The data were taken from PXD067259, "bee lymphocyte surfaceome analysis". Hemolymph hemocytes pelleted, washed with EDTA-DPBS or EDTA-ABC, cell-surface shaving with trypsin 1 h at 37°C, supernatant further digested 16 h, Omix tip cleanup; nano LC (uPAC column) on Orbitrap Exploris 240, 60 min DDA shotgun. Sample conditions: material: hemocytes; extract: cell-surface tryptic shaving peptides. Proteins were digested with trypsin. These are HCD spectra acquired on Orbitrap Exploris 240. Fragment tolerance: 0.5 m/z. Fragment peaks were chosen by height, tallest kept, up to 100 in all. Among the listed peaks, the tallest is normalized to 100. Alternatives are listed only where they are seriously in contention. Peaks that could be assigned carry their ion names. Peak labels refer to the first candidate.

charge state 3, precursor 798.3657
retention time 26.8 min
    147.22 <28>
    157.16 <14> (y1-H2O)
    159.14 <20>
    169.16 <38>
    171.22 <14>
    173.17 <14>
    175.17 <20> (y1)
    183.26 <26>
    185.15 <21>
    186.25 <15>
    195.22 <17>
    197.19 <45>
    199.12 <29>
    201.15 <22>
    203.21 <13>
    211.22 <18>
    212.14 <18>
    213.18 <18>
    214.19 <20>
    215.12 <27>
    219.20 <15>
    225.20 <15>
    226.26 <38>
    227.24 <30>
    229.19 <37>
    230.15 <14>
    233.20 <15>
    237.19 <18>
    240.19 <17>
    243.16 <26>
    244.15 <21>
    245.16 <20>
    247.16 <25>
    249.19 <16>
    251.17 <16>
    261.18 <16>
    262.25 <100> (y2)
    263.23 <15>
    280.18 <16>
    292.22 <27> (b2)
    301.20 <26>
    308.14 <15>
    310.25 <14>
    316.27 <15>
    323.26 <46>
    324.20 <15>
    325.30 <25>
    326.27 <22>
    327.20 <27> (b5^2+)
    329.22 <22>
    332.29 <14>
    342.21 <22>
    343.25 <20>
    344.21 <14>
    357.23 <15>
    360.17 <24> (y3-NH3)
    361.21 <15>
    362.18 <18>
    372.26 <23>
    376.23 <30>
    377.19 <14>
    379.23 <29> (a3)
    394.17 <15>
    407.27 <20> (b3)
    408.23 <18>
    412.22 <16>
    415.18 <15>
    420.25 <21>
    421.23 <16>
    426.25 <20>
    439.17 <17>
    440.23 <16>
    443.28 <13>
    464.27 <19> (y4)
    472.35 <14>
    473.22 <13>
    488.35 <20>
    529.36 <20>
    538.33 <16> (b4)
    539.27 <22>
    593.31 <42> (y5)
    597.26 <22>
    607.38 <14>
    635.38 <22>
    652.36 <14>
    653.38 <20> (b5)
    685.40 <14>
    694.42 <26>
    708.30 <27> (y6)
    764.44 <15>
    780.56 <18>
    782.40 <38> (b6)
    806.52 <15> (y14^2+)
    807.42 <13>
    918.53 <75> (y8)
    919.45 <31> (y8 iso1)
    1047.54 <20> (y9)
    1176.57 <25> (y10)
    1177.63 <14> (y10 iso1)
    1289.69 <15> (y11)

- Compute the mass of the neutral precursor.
  Computed: 2392.075 Da. Method: (m/z − 1.00728) × 3.

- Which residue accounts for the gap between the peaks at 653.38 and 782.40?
  A difference of 129.02 is observed; it matches glutamate (E), residue mass 129.04.

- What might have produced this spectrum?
  KYDMDEPPKLEEPLDESDSR (high)